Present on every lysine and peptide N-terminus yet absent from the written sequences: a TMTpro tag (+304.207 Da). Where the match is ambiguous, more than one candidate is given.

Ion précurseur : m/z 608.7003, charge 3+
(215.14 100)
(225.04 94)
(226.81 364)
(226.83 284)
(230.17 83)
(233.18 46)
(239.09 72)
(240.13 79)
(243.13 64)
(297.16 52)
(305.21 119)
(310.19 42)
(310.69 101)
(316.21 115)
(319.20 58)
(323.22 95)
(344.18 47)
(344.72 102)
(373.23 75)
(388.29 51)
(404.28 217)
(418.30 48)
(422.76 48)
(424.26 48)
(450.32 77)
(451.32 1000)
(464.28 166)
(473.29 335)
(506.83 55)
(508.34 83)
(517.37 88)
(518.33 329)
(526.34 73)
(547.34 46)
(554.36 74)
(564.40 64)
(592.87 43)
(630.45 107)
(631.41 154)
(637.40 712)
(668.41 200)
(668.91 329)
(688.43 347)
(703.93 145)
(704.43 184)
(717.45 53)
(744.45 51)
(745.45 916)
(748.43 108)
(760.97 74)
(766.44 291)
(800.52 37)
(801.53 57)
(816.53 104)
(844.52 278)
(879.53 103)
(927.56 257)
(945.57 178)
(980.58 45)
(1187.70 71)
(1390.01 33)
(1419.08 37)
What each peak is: int TL (215.14), int LE (243.13), tag ion (305.21), y2-NH3(2+) (310.69), y2(2+) (319.20), int TLE (344.18), b1 (404.28), y1 (451.32), b2 (518.33), b3 (631.41), y2 (637.40), b4 (688.43), a5 (717.45), b5 (745.45), y3-H2O (748.43), y3 (766.44), a6 (816.53), b6 (844.52), y4 (879.53), b7-H2O (927.56), b7 (945.57), y5 (980.58), b9 (1187.70)
Proposed peptides:
1. VNLGGVTLEWK [high, 99%]
Mods: only the fixed ones
Chemical formula: C72[13C]14H140N16[15N]4O22
Calculated monoisotopic mass: 1823.0802 Da
Precursor mass error: -0.6 ppm
Matched intensity: 58%
Backbone bonds with an ion: 10 of 10
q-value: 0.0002
Residues whose order the peaks leave open: none

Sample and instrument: Biological source: Bdellovibrio bacteriovorus HD100. Conditions of this sample: strain: HD100 and K-12 MG1655; material: cell pellet; genotype: wild type; medium: Ca/HEPES buffer. Digestion enzyme: trypsin. For these measurements the instrument was Orbitrap Fusion Lumos.